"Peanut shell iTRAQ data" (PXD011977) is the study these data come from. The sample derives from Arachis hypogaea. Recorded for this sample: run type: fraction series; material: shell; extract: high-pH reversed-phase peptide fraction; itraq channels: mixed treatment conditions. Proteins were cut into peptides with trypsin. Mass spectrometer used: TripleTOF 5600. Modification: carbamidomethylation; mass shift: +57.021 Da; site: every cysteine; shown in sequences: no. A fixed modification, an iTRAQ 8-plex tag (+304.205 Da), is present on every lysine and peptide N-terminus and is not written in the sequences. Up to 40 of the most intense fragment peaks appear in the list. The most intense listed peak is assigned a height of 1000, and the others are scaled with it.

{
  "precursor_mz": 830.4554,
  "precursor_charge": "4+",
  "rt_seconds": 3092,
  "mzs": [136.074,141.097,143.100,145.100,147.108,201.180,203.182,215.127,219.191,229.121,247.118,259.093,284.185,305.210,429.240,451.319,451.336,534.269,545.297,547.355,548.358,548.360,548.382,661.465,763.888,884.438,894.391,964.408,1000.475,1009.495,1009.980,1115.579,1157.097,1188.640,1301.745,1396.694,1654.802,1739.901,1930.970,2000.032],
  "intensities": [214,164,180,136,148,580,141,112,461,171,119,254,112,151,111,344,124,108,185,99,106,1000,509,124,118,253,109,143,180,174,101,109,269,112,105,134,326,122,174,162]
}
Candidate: NDDEDAKEELYSLVTVVEIPK
Match probability: 99%
Mods: only the fixed ones | Theoretical neutral mass: 3317.8010 Da | Precursor error: -2.6 ppm | Share of listed intensity explained: 49%
Fragment matches: 548.360 (y2+), 451.319 (y1+), 1654.802 (b9+), 1157.097 (b15-H2O++), 259.093 (internal-EE), 884.438 (b10++), 136.074 (Imm-Y), 1000.475 (b12-H2O++), 1930.970 (b11+), 1009.495 (b12++), 229.121 (internal-VE), 305.210 (intact tag), 964.408 (b6+), 1396.694 (b7+), 661.465 (y3+), 1115.579 (b14++)